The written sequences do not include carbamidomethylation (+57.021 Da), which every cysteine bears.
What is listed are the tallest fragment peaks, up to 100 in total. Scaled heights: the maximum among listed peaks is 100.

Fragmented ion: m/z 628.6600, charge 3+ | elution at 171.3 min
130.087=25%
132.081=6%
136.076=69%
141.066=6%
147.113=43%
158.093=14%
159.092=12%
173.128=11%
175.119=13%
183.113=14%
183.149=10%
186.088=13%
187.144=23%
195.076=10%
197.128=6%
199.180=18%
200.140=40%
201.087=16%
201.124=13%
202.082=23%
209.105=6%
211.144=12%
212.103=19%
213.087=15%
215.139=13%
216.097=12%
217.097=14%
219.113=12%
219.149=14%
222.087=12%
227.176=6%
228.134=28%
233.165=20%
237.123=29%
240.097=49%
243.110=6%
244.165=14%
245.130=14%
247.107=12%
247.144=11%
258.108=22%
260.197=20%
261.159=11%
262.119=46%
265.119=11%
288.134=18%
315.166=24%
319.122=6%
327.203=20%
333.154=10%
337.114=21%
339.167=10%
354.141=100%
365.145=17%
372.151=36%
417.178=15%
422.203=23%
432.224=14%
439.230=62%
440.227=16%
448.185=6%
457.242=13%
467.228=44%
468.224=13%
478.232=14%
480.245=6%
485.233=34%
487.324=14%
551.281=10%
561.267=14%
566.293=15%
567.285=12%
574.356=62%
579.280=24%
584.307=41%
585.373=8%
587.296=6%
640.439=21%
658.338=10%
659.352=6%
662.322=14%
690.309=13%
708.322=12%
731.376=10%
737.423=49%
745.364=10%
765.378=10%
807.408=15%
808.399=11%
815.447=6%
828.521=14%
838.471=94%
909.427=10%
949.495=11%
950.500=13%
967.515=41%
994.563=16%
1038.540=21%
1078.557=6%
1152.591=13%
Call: EQNIVFNAETYSNLIK with an M+1 precursor 90%
Chemical formula: C84H131N21O28
Monoisotopic mass: 1881.9472 Da
Intensity explained: 65%
Bonds covered: 14 of 15
Precursor neutral mass: 1882.958 Da (M+1 peak)
Order not shown by the fragments: E1-Q2
Annotated peaks: 147.113: y1 | 260.197: y2 | 187.144: y3²⁺ | 487.324: y4 | 244.165: y4²⁺ | 574.356: y5 | 737.423: y6 | 838.471: y7 | 967.515: y8 | 1038.540: y9 | 1152.591: y10 | 258.108: b2 | 372.151: b3 | 485.233: b4 | 584.307: b5 | 731.376: b6 | 130.087: y1-NH3 | 949.495: y8-H2O | 950.500: y8-NH3 | 240.097: b2-H2O | 354.141: b3-H2O | 467.228: b4-H2O | 566.293: b5-H2O | 567.285: b5-NH3 | 457.242: a4 | 158.093: int NA-CO | 186.088: int NA | 199.180: int LI-CO | 200.140: int NI-CO | 201.087: int AE | 202.082: int SN | 219.149: int VF-CO | 227.176: int LI | 228.134: int NI | 237.123: int TY-CO | 243.110: int QN | 247.107: int TY-H2O | 247.144: int VF | 262.119: int FN | 265.119: int TY | 315.166: int SNL | 327.203: int NIV | 333.154: int FNA | 365.145: int YSN | 432.224: int VFNA | 478.232: int YSNL | 136.076: immonium Y

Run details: The material is from Homo sapiens. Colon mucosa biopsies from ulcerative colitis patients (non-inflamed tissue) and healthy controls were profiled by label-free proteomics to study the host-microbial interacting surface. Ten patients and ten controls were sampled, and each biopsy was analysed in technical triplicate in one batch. Experimental condition: material: colon mucosa biopsy (sigmoid); clinical group: healthy control; method: nanoLC C18, Q Exactive Plus, positive DDA, label-free. Proteins were cut into peptides with trypsin. Fragmentation: HCD.